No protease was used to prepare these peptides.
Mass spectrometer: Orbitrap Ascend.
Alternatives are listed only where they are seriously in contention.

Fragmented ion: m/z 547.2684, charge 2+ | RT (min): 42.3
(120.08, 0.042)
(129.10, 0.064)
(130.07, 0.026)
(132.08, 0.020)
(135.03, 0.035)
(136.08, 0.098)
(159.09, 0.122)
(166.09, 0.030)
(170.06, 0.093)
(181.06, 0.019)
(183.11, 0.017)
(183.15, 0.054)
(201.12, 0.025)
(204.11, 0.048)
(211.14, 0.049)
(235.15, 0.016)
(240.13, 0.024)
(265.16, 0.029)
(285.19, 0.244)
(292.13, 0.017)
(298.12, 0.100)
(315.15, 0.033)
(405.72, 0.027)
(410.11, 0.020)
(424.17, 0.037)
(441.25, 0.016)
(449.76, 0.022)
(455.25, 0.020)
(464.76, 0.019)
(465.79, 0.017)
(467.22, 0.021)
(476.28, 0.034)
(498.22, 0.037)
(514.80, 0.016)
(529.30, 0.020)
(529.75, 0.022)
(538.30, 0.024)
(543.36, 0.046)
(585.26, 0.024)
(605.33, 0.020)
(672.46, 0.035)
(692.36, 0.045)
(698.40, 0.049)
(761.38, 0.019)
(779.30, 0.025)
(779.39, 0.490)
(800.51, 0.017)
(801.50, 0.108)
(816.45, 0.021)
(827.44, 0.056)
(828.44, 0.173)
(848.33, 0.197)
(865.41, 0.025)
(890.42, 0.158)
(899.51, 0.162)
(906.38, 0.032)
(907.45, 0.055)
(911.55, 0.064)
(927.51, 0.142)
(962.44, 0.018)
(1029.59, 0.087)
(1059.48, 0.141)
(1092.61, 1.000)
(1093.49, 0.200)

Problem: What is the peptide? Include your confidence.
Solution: WQSSETRSI
Assignment confidence: 99%

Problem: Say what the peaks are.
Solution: imm W (159.09), y2-H2O (201.12), b2-NH3 (298.12), b2 (315.15), y4 (476.28), y5 (605.33), y6 (692.36), y7-H2O (761.38), y7 (779.39), y8-NH3 (890.42), y8 (907.45), b8 (962.44)

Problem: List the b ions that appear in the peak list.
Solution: b2 and b8.

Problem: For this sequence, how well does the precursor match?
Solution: That is an error of +2.1 ppm, since the calculated m/z is 547.2673.